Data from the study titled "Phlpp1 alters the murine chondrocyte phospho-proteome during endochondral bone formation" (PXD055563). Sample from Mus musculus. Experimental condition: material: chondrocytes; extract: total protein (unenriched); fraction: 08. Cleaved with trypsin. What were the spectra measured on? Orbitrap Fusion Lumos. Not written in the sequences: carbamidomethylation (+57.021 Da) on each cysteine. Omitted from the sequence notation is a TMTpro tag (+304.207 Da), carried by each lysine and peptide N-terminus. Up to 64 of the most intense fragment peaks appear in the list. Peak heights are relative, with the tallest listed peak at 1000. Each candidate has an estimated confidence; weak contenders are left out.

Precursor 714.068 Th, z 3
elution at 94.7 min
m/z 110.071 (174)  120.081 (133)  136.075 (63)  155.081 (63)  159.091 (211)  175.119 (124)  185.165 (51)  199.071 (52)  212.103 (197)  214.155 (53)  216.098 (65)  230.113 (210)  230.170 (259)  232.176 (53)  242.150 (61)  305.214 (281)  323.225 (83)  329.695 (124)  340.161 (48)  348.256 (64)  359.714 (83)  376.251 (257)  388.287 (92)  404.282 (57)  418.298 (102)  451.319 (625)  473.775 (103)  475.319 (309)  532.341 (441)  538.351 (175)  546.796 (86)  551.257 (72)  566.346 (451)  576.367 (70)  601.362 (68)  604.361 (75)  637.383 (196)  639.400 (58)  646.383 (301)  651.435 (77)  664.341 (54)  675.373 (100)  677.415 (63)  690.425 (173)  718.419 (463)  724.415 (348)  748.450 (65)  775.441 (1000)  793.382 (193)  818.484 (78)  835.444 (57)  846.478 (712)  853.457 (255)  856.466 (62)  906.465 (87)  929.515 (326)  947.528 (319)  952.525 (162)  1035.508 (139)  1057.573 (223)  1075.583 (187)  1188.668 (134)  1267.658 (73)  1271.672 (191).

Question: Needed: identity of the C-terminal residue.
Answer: That is lysine (K).

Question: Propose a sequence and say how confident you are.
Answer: AVGWGATQLVESADK, 0.99

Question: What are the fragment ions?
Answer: 451.32 [y1+], 566.35 [y2+], 637.38 [y3+], 724.42 [y4+], 853.46 [y5+], 952.53 [y6+], 376.25 [b1+], 475.32 [b2+], 532.34 [b3+], 718.42 [b4+], 775.44 [b5+], 846.48 [b6+], 947.53 [b7+], 1075.58 [b8+], 1188.67 [b9+], 835.44 [y5-H2O+], 929.52 [b7-H2O+], 1057.57 [b8-H2O+], 348.26 [a1+], 690.43 [a4+], 818.48 [a6+], 212.10 [internal TQ-H2O], 214.16 [internal QL-CO], 230.11 [internal TQ], 242.15 [internal QL], 159.09 [imm(W)], 305.21 [intact tag]

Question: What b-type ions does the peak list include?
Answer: b1, b2, b3, b4, b5, b6, b7, b8 and b9.

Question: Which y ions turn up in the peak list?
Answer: y1, y2, y3, y4, y5 and y6.

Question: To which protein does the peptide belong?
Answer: Huntingtin-interacting protein 1-related protein (Hip1r, Q9JKY5), residues 878 to 892.